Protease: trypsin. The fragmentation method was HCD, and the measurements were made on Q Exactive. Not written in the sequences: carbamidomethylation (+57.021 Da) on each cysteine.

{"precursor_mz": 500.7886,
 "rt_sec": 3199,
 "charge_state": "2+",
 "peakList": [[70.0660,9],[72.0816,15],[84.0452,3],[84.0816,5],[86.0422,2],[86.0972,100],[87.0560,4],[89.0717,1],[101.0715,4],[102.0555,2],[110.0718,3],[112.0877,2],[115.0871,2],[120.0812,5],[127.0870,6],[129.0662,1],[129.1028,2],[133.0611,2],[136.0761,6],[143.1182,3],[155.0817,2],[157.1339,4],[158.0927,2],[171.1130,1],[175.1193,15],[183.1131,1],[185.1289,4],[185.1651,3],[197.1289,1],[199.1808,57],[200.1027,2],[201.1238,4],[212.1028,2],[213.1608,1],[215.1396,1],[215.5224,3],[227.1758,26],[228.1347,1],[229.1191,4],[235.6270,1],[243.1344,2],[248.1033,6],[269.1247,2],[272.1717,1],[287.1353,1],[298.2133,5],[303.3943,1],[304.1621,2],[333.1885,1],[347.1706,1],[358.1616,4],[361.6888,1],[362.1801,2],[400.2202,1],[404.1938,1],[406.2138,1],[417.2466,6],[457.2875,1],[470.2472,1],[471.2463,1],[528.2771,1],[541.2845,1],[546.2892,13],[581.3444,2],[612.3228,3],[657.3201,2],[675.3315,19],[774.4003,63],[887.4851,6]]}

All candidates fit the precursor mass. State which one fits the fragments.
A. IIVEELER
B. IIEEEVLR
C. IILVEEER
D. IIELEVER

Option A: IIVEELER. Series b and y, matched ions: 8 for A, 4 for B, 5 for C and 5 for D.

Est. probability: 99%
Assigned peaks:
mz,ion
175.1193,y1
304.1621,y2
417.2466,y3
546.2892,y4
675.3315,y5
774.4003,y6
887.4851,y7
227.1758,b2
158.0927,y1-NH3
287.1353,y2-NH3
400.2202,y3-NH3
528.2771,y4-H2O
657.3201,y5-H2O
199.1808,a2
185.1651,internal IV-CO
201.1238,internal VE-CO
213.1608,internal IV
215.1396,internal EL-CO
229.1191,internal VE
243.1344,internal EL
358.1616,internal VEE
471.2463,internal IVEE
72.0816,imm. V
84.0452,imm. E-H2O
86.0972,imm. L/I
102.0555,imm. E
112.0877,imm. R-NH3